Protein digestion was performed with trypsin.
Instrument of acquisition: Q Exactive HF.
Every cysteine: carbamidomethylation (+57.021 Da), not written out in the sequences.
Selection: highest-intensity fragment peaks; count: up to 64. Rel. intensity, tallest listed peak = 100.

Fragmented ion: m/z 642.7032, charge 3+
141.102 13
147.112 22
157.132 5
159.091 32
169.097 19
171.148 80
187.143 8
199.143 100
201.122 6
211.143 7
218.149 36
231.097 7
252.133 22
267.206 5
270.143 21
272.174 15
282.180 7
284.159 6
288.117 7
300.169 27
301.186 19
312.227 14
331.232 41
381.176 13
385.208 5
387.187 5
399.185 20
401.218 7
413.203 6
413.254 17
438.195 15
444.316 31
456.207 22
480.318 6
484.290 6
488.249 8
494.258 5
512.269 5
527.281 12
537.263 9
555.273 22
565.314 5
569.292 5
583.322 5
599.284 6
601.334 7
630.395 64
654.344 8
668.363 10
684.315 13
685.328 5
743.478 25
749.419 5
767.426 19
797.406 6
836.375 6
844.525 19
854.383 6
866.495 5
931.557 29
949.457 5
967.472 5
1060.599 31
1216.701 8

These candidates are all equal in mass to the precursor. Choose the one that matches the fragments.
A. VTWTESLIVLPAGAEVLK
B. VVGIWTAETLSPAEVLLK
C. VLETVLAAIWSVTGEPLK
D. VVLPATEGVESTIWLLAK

(D)
The b and y ion matches total 3 for A, 3 for B, 2 for C and 14 for D.

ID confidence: 0.99
Explained peaks: {"141.102": "internal PA-CO", "147.112": "y_1", "159.091": "W immonium", "169.097": "internal PA", "171.148": "a_2", "199.143": "b_2", "201.122": "y_2-NH3", "211.143": "internal LP", "218.149": "y_2", "231.097": "internal TE", "252.133": "internal PAT-H2O", "270.143": "internal PAT", "272.174": "internal IW-CO", "282.180": "internal LPA", "288.117": "internal TEG", "300.169": "internal IW", "312.227": "b_3", "331.232": "y_3", "387.187": "internal TEGV", "399.185": "internal PATE", "401.218": "internal TIW", "413.254": "internal IWL", "444.316": "y_4", "456.207": "internal PATEG", "480.318": "b_5", "484.290": "internal WLLA", "488.249": "internal STIW", "555.273": "internal PATEGV", "630.395": "y_5", "743.478": "y_6", "749.419": "b_8-H2O", "767.426": "b_8", "844.525": "y_7", "866.495": "b_9", "931.557": "y_8", "1060.599": "y_9"}